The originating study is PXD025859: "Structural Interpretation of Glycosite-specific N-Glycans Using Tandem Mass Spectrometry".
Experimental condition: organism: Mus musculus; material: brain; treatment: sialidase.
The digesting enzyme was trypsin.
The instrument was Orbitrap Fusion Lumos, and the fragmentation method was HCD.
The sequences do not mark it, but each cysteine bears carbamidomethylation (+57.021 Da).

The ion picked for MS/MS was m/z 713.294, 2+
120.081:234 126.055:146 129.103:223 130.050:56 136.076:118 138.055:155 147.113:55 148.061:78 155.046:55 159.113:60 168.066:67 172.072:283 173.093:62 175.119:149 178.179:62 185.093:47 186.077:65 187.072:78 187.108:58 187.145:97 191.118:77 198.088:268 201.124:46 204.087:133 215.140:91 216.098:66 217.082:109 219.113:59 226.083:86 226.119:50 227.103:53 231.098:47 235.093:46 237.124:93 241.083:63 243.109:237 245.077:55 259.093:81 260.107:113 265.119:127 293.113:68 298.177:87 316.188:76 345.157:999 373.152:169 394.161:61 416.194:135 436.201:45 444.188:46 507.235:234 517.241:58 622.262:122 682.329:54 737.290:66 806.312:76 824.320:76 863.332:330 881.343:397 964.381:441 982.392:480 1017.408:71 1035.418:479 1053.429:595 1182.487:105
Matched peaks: no ion series assigned
Sequence: unknown
Neutral mass: 1424.573 Da